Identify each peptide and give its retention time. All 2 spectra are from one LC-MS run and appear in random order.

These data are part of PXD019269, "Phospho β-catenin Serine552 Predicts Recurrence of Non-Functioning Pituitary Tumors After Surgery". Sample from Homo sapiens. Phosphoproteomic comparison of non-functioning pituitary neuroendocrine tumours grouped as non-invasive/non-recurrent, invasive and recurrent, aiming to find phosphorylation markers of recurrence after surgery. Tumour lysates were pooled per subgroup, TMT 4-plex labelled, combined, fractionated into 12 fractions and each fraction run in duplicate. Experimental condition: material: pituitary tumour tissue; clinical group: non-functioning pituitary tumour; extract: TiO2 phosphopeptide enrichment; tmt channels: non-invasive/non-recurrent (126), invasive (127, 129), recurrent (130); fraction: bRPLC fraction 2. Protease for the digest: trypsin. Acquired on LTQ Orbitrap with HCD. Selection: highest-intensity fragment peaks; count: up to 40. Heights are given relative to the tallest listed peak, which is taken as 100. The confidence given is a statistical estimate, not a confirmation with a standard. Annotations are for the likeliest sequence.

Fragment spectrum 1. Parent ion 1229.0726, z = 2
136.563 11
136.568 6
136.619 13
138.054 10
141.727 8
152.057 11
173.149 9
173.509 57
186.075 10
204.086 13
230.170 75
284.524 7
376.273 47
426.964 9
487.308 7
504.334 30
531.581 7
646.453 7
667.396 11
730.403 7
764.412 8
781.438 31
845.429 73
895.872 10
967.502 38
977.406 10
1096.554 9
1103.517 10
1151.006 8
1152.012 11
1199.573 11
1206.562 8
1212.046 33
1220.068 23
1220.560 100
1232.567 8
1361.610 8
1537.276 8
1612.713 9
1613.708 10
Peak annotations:
376.273,y1
504.334,y2
667.396,y3
781.438,y4
967.502,y6
1096.554,y7
1612.713,y11
730.403,b4
845.429,b5
1103.517,b7
1232.567,b8
1361.610,b9
895.872,b13^2
977.406,b14^2
487.308,y2-NH3
764.412,y4-NH3
1220.068,precursor-H2O^2
1220.560,precursor-NH3^2
230.170,tag ion
1613.708,y11+i
Shortlist:
1. [TMT6plex]-SQREDEEEEEGENYQK[TMT6plex] (very high, 99%)
Retention time: 23.9 min

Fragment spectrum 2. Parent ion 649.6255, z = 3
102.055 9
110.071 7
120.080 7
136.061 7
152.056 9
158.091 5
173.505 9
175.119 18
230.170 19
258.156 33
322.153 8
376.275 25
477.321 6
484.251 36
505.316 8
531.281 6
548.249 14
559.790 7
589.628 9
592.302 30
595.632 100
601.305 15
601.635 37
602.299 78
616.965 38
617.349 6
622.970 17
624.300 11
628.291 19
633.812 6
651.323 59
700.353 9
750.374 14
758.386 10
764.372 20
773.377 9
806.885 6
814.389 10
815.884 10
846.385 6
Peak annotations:
175.119,y1
322.153,y2
548.249,y4
602.299,b3
758.386,b5
531.281,b7^2
559.790,b8^2
158.091,y1-NH3
258.156,y2-CH4SO
484.251,y4-CH4SO
624.300,y11-H3PO4^2
651.323,b10-H3PO4^2
764.372,b12-H3PO4^2
616.965,precursor-H3PO4^3
628.291,precursor-CH4SO^3
102.055,immonium E
120.080,immonium F
230.170,tag ion
Shortlist:
1. [TMT6plex]-QEDVGFRGNS[Phospho]PEM[Oxidation]R (very high, 99%)
Retention time: 25.7 min